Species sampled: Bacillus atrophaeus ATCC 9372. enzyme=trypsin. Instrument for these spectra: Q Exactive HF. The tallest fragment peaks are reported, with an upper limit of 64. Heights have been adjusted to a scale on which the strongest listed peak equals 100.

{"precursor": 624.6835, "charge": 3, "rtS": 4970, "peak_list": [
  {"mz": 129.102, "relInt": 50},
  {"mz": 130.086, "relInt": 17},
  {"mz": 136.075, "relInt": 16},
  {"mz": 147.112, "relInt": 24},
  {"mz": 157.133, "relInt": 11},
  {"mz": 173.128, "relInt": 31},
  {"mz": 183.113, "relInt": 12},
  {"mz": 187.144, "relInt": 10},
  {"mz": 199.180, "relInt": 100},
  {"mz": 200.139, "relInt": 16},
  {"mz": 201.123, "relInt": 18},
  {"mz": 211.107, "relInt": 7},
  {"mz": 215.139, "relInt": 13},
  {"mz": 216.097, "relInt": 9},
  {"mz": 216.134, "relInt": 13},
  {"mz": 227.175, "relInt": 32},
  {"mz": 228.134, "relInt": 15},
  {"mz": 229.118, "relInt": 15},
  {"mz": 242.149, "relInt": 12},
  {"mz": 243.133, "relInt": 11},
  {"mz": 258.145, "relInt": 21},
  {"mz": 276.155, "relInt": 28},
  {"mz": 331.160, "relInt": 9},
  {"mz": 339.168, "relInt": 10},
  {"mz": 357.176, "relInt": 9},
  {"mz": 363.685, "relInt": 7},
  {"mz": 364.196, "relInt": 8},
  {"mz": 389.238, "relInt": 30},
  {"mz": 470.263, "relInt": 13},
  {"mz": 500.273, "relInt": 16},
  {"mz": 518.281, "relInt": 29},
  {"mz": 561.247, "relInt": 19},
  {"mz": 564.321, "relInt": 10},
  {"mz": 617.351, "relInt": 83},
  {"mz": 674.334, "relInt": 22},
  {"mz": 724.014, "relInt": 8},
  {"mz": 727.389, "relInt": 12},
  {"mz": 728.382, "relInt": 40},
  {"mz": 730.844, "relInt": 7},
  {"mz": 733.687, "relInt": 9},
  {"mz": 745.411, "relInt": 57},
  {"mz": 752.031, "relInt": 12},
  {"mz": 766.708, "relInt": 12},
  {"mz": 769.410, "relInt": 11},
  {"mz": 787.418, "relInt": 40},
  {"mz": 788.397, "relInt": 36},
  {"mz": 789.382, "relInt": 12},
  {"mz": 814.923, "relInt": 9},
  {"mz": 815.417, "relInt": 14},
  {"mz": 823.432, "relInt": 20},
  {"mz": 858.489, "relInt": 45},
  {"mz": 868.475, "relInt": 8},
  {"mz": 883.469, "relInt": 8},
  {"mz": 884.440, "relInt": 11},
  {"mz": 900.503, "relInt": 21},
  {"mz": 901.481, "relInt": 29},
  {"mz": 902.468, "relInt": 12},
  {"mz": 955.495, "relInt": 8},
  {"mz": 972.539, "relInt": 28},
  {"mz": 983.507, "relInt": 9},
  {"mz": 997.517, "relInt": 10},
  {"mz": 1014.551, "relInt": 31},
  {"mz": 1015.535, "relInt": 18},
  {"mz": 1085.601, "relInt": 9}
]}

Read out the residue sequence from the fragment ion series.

The precursor ion at m/z 624.6835 carries charge 3+, so its neutral mass is 1871.029 Da.

y ions read from the C-terminal end; the starting point is water plus a proton (19.018):
y1 147.112: +128.094 = K
y2 276.155: +129.043 = E
y3 389.238: +113.083 = L/I
y4 518.281: +129.043 = E
y5 617.351: +99.070 = V
y6 745.411: +128.060 = Q
y7 858.489: +113.078 = L/I
y8 972.539: +114.050 = N
How far from the last y ion to MH+? 899.50 = a stretch of undetermined residues

We read the b series from the N-terminus, starting from a proton (1.007):
b2 227.175: +226.168 = maybe L/I + L/I
b(n) 787.418: +560.243 = a stretch of undetermined residues
b(n) 900.503: +113.085 = L/I
b(n) 1014.551: +114.048 = N

Together the steps give [226.168 Da][560.243 Da]LNLQVELEK, with each open stretch written as its mass. L stands for leucine or isoleucine, which have the same mass.

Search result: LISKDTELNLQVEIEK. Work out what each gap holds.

226.168 Da is LI, whose residues add up to 226.168.
560.243 Da is SKDTE, whose residues add up to 560.244.
Whole peptide: calculated 1871.025 Da, measured 1871.029.

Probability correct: 99%
Fragment ions: 147.112 y1, 276.155 y2, 389.238 y3, 518.281 y4, 617.351 y5, 745.411 y6, 858.489 y7, 972.539 y8, 823.432 y14++, 227.175 b2, 787.418 b7, 900.503 b8, 1014.551 b9, 564.321 b10++, 129.102 y1-H2O, 130.086 y1-NH3, 258.145 y2-H2O, 500.273 y4-H2O, 727.389 y6-H2O, 728.382 y6-NH3, 955.495 y8-NH3, 814.923 y14-NH3++, 769.410 b7-H2O, 883.469 b8-NH3, 997.517 b9-NH3, 199.180 a2, 173.128 int(IS-CO), 183.113 int(IS-H2O), 200.139 int(LN-CO), 201.123 int(IS), 211.107 int(VE-H2O), 215.139 int(EL-CO), 216.134 int(SK), 228.134 int(LN), 229.118 int(VE), 242.149 int(LQ), 243.133 int(EL), 331.160 int(SKD), 339.168 int(ELN-H2O), 357.176 int(ELN), 470.263 int(ELNL), 815.417 y14-NH3++ isotope